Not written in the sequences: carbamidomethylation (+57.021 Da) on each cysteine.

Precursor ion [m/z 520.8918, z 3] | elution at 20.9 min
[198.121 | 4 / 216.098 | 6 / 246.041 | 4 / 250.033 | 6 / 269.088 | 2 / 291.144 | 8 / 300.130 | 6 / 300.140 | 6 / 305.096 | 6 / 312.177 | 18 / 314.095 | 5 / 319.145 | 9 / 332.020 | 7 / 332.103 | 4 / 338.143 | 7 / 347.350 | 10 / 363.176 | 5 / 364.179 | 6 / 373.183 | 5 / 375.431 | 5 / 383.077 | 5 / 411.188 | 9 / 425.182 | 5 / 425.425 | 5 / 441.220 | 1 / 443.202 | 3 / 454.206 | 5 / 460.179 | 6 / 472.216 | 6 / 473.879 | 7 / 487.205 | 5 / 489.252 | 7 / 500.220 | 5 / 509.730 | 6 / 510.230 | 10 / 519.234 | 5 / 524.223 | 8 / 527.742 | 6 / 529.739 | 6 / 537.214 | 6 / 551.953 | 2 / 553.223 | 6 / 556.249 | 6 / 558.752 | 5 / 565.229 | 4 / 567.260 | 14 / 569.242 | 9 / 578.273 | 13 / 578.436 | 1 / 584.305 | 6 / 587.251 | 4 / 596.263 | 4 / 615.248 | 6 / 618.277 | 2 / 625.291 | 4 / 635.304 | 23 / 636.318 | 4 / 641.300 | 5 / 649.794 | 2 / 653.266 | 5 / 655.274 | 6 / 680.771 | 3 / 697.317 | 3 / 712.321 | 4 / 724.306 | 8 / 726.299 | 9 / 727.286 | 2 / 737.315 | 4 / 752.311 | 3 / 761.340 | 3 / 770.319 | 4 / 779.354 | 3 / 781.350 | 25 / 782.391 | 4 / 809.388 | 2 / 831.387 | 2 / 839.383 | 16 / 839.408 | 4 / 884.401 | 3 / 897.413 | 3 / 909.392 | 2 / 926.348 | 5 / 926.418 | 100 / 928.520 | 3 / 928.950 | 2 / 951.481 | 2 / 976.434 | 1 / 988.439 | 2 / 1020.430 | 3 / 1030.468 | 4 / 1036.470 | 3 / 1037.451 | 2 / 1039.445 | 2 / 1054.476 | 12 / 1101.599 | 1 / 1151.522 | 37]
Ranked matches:
* DM(+15.99)FPQSGFGHEHR (confidence 99%)
Elemental formula: C67H93N21O21S
Intensity explained: 43%
Bonds covered: 9 of 12
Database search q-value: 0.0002
What each peak is:
m/z 312.18: y2
m/z 441.22: y3
m/z 578.27: y4
m/z 635.30: y5
m/z 839.38: y7
m/z 926.42: y8
m/z 1054.48: y9
m/z 527.74: y9²⁺
m/z 1151.52: y10
m/z 649.79: y11²⁺
m/z 926.35: b8
m/z 618.28: y5-NH3
m/z 411.19: y7-H2O²⁺
m/z 909.39: y8-NH3
m/z 1036.47: y9-H2O
m/z 1037.45: y9-NH3
m/z 519.23: y9-NH3²⁺
m/z 567.26: y10-H2O²⁺
m/z 641.30: y11-NH3²⁺
m/z 216.10: internal-QS
m/z 373.18: internal-FPQ

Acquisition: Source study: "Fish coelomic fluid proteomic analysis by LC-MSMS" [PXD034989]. Digestion protease: trypsin. Acquired on timsTOF Pro.